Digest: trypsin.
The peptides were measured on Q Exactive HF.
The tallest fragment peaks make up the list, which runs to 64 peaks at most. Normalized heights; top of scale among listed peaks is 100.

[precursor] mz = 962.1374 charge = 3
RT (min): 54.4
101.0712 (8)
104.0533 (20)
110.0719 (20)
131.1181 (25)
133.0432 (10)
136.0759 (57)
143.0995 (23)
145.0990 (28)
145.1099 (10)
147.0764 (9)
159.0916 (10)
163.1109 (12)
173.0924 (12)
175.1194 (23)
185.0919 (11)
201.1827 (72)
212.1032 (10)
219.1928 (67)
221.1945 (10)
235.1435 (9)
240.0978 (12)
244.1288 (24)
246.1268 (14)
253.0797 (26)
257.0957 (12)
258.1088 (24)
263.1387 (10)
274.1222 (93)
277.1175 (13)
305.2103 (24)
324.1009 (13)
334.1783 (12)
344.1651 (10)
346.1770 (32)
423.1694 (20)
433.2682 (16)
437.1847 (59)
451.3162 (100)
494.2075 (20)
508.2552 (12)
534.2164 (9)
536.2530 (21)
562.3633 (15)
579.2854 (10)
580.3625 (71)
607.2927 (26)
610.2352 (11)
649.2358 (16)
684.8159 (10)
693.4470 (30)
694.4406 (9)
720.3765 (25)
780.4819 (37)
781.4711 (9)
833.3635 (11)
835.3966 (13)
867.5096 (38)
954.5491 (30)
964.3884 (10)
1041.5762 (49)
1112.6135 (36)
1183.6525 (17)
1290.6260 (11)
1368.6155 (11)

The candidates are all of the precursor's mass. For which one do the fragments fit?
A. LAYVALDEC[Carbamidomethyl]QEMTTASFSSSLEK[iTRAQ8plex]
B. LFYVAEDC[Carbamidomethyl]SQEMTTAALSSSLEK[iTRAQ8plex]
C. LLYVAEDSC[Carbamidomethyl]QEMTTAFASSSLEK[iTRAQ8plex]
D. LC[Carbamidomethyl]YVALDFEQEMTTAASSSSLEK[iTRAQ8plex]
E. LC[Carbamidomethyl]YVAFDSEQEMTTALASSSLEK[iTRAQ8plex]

D
Series b and y, matched ions: 6 for A, 6 for B, 6 for C, 16 for D and 10 for E.

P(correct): 99%
Ions assigned: 101.0712 immonium Q, 104.0533 immonium M, 133.0432 immonium C(cam), 136.0759 immonium Y, 145.0990 internal TA-CO, 173.0924 internal TA, 235.1435 internal YV-CO, 240.0978 internal EQ-H2O, 244.1288 internal TAA, 246.1268 a2, 258.1088 internal EQ, 263.1387 internal YV, 274.1222 b2, 277.1175 internal FE, 324.1009 internal C[Carbamidomethyl]Y, 334.1783 internal YVA, 423.1694 internal C[Carbamidomethyl]YV, 437.1847 b3, 451.3162 y1, 494.2075 internal C[Carbamidomethyl]YVA, 536.2530 b4, 580.3625 y2, 607.2927 b5, 693.4470 y3, 720.3765 b6, 780.4819 y4, 835.3966 b7, 867.5096 y5, 954.5491 y6, 1041.5762 y7, 1112.6135 y8, 1183.6525 y9, 1368.6155 b11